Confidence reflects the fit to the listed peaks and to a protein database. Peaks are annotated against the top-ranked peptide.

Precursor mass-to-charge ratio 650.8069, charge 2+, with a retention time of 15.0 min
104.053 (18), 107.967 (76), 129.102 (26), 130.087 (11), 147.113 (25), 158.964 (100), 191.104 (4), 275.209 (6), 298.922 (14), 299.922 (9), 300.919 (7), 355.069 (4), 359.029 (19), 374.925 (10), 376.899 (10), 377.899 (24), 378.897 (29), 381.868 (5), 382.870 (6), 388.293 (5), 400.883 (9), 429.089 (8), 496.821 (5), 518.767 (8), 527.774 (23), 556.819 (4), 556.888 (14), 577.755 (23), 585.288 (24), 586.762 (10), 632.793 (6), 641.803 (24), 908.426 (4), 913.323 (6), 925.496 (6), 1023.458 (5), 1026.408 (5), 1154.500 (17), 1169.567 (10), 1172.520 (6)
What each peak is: [(104.05, "imm(M)"), (129.10, "y1-18"), (130.09, "y1-17"), (147.11, "y1"), (275.21, "y2"), (388.29, "y3"), (577.76, "b10^2"), (585.29, "y10^2"), (641.80, "precursor-18^2"), (913.32, "b8"), (1026.41, "b9"), (1154.50, "b10"), (1169.57, "y10")]
Best candidate: MPAMMAEELKK plus a sodium ion in place of a proton (+21.982 Da), site not determined [low, 40%]; other [low, 60%]

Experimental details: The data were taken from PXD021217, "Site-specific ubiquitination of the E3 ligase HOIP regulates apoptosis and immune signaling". Origin (species): Homo sapiens. Sample conditions: strain: HEK293T; material: cells; extract: GST-linear TUBE pulldown, in-gel tryptic digest. The protease here was trypsin. Spectra from Q Exactive, fragmentation method HCD.